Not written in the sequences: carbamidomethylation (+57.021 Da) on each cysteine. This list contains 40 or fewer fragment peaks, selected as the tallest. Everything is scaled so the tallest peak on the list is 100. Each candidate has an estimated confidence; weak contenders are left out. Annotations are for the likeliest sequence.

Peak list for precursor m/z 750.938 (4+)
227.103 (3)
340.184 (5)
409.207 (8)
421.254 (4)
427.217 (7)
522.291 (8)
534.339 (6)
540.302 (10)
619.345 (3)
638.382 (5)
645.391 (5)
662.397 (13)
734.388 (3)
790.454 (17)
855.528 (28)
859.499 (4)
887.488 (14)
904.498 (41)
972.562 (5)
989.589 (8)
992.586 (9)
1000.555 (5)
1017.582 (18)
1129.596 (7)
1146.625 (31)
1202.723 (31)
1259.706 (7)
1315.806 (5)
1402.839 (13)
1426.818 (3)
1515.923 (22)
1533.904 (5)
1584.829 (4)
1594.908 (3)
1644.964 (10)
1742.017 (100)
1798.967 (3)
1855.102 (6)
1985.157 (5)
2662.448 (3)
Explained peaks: 645.391 y6 | 855.528 y8 +PI | 992.586 y9 +H | 1202.723 y11 +PI | 1315.806 y12 +L | 1402.839 y13 +S | 1515.923 y14 +I | 1644.964 y15 +E | 1742.017 y16 +P | 1855.102 y17 +I | 421.254 b4 | 534.339 b5 +L | 662.397 b6 +Q | 790.454 b7 +Q | 904.498 b8 +N | 1017.582 b9 +I | 1146.625 b10 +E | 1259.706 b11 +I | 1000.555 b9-NH3 | 1129.596 b10-NH3 | 989.589 a9 | 227.103 internal-PE | 340.184 internal-EIP | 427.217 internal-PEIS | 540.302 internal-PEISL | 638.382 internal-PIITNV
Candidate: GLLHLQQNIEIPEISLPIHPIITNVAK - near certain
PTMs: none
Formula: C138H230N36O38
Calculated mass: 2999.7172 Da
Intensity explained: 86%
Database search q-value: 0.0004
Protein: Cytoplasmic dynein 1 heavy chain 1 (Dync1h1, Q9JHU4)
Precursor neutral mass: 2999.723 Da
Stretches of unproven order: G1-H4, P17-I18, P20-I21, I22-K27

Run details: Taxonomy: Mus musculus. Conditions of this sample: treatment: proximity-dependent biotinylation of Lima1 interactors; extract: anti-biotin antibody enrichment of biotinylated peptides. Enzyme: trypsin. The spectra were recorded on timsTOF Pro. The software merged each recognised isotope cluster into one peak at charge 1.